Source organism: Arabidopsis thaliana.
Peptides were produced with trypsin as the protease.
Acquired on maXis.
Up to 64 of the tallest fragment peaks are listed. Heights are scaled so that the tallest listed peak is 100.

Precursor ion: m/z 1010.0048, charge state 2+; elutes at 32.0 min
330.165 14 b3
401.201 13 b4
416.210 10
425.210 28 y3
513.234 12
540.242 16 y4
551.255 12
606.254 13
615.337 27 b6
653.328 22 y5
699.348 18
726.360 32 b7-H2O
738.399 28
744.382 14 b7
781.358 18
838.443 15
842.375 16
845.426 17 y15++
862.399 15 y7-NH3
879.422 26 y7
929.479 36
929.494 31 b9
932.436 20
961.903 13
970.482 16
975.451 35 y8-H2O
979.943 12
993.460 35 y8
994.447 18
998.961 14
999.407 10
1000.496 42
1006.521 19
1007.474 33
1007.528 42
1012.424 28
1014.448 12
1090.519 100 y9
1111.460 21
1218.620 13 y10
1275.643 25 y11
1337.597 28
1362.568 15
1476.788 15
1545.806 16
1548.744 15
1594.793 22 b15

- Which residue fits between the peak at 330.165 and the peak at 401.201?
  The interval measures 71.036 and matches alanine (A), residue mass 71.037.

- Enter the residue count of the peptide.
  Number of residues: 18.

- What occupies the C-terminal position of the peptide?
  The residue is arginine (R).

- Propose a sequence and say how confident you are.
  TVEALTEGKPNPEIDSYR, probability 0.99

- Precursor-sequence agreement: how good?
  -0.3 ppm, based on a calculated m/z of 1010.0051.

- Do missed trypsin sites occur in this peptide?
  The peptide contains none.